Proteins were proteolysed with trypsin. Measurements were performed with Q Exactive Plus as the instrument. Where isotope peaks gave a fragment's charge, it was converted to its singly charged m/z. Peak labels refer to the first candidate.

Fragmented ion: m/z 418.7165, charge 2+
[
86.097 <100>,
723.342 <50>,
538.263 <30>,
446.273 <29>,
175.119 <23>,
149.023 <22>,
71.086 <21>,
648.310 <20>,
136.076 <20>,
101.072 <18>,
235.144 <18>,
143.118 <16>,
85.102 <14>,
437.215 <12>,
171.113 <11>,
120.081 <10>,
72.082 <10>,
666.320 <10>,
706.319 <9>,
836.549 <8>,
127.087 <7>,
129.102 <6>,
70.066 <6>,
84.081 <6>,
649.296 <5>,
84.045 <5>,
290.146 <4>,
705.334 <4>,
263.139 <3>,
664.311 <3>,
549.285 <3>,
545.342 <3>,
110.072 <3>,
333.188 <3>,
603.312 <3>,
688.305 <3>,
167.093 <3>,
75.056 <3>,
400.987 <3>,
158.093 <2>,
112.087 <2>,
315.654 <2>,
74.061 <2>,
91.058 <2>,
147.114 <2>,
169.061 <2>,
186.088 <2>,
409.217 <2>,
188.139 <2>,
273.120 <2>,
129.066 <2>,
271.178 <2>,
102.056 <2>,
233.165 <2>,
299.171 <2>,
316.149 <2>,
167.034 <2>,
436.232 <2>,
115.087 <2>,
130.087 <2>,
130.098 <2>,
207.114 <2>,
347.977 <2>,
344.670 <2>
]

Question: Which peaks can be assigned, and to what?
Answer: y1 = 175.119, y2 = 290.146, y3 = 437.215, y4 = 538.263, y5 = 666.320, y6 = 723.342, b2 = 171.113, b3 = 299.171, y1-NH3 = 158.093, y2-NH3 = 273.120, y5-H2O = 648.310, y5-NH3 = 649.296, y6-H2O = 705.334, y6-NH3 = 706.319, a2 = 143.118, a3 = 271.178, int(GQ) = 186.088, imm T = 74.061, imm Q-NH3 = 84.045, imm L/I = 86.097, imm Q = 101.072, imm R-NH3 = 112.087, imm F = 120.081

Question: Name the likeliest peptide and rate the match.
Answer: LGQTFDR, probability 0.99

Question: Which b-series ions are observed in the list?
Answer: b2 and b3.

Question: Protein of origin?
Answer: Pyruvate kinase (ALP65_00209, A0A3M5DP23), residues 379 to 385; number of other genes with the same peptide: 1.

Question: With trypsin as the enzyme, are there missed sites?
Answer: No missed cleavages.